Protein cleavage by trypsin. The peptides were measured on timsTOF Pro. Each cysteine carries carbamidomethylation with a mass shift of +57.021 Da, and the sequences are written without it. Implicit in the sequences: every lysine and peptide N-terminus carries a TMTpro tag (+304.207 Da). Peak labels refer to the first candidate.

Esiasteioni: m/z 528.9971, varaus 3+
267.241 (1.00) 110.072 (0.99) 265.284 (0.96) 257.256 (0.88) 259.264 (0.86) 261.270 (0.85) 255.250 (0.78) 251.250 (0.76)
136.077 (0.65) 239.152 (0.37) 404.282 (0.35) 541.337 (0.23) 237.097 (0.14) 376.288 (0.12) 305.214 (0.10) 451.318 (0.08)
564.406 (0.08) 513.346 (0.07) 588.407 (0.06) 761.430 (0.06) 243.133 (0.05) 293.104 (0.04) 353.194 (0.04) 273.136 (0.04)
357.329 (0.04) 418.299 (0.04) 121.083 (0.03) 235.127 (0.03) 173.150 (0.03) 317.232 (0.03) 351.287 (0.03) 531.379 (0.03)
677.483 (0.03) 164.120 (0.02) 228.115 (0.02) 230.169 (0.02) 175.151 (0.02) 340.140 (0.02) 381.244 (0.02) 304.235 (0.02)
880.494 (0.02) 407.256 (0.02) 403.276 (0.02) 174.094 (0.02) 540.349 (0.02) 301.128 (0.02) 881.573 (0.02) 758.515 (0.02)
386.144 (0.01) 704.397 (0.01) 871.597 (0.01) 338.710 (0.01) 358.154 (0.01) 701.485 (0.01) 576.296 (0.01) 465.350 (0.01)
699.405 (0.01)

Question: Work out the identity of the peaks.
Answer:
y1 451.318
y2 564.406
y3 677.483
y5 881.573
b1 404.282
b2 541.337
b3 704.397
b4 761.430
a1 376.288
a2 513.346
Imm-H 110.072
Imm-Y 136.077
intact tag 305.214

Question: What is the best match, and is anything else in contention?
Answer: VHYGFILK
How sure: 99%
Alternative assignments: none close

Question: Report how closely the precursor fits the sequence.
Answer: The error is +0.6 ppm relative to the theoretical m/z of 528.9968.

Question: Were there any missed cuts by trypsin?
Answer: Zero missed sites.